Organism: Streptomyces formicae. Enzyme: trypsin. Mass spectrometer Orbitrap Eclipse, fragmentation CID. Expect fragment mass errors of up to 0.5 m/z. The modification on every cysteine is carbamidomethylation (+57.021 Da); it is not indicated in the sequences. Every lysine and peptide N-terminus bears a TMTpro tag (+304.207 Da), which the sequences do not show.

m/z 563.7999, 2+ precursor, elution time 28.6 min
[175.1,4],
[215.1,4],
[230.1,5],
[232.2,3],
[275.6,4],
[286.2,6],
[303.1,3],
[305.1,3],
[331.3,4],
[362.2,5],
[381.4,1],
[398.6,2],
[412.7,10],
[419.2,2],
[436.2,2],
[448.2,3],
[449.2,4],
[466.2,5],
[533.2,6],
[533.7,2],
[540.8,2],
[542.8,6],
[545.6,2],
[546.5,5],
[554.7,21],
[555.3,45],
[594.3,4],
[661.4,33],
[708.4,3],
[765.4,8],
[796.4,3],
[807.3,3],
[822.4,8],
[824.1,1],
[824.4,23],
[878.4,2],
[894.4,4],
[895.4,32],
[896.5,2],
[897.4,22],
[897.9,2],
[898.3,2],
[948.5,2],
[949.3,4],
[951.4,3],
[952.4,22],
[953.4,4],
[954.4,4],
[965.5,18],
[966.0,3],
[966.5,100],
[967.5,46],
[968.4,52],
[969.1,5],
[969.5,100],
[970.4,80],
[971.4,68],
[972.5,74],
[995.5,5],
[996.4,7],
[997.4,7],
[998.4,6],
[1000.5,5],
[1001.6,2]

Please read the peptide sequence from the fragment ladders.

In neutral form, the 2+ precursor at m/z 563.7999 has a mass of 1125.585 Da.

Beginning at water plus a proton (19.018), read the y ions from the C-terminus:
y1 175.1: +156.1 = R
y2 232.2: +57.1 = G
y3 303.1: +70.9 = A
y4 466.2: +163.1 = Y
y5 594.3: +128.1 = Q
y6 708.4: +114.1 = N
y7 765.4: +57.0 = G
The whole peptide (MH+) lies 361.2 above the last y ion, matching G with the terminal +304.21

b series, reading in from the N-terminus, initial value a proton (1.007):
b1 362.2: +361.2 = G with the terminal +304.21
b2 419.2: +57.0 = G
b3 533.2: +114.0 = N
b4 661.4: +128.2 = Q
b5 824.4: +163.0 = Y
b6 895.4: +71.0 = A
b7 952.4: +57.0 = G
The whole peptide (MH+ - H2O) lies 156.2 above the last b ion, matching R

Peptide matched to the spectrum: GGNQYAGR, computed mass 1125.585 Da.

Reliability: firm
Annotated peaks:
m/z 175.1: y1
m/z 232.2: y2
m/z 303.1: y3
m/z 466.2: y4
m/z 594.3: y5
m/z 708.4: y6
m/z 765.4: y7
m/z 362.2: b1
m/z 419.2: b2
m/z 533.2: b3
m/z 661.4: b4
m/z 824.4: b5
m/z 895.4: b6
m/z 952.4: b7
m/z 215.1: y2-NH3
m/z 286.2: y3-NH3
m/z 448.2: y4-H2O
m/z 449.2: y4-NH3
m/z 878.4: b6-NH3
m/z 796.4: a5
m/z 554.7: parent-H2O²⁺
m/z 896.5: b6+i
m/z 953.4: b7+i